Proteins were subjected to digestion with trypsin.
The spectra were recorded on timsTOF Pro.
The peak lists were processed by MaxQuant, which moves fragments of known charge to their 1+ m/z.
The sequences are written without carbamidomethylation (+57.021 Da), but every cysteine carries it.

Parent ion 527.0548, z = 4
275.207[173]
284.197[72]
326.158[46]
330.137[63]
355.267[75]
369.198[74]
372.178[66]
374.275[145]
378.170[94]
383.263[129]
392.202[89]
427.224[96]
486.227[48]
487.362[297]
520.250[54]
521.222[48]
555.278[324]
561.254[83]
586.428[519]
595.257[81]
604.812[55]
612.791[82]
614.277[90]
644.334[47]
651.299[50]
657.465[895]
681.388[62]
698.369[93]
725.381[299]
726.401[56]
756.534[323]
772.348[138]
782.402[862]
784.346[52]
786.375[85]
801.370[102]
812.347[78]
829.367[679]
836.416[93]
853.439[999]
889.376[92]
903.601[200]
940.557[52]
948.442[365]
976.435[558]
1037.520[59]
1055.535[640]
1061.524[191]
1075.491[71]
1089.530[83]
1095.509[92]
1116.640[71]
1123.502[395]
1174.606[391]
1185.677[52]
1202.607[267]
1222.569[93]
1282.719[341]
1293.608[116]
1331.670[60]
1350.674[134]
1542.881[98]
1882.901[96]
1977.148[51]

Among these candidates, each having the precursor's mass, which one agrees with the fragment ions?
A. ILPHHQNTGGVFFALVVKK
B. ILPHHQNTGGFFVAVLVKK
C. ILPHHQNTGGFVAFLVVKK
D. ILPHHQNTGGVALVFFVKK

Best fit: B
Tally of matched b and y ions: 6 for A, 10 for B, 7 for C and 4 for D.

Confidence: confident
Marked peaks: y2+ 275.21, internal-AVL 284.20, internal-PHH 372.18, y3+ 374.28, internal-VAVL 383.26, y4+ 487.36, y5+ 586.43, internal-PHHQN 614.28, y6+ 657.47, b6+ 726.40, y7+ 756.53, y8+ 903.60, b10-H2O+ 1037.52, b10+ 1055.54, a11+ 1174.61, b11+ 1202.61, b12-H2O+ 1331.67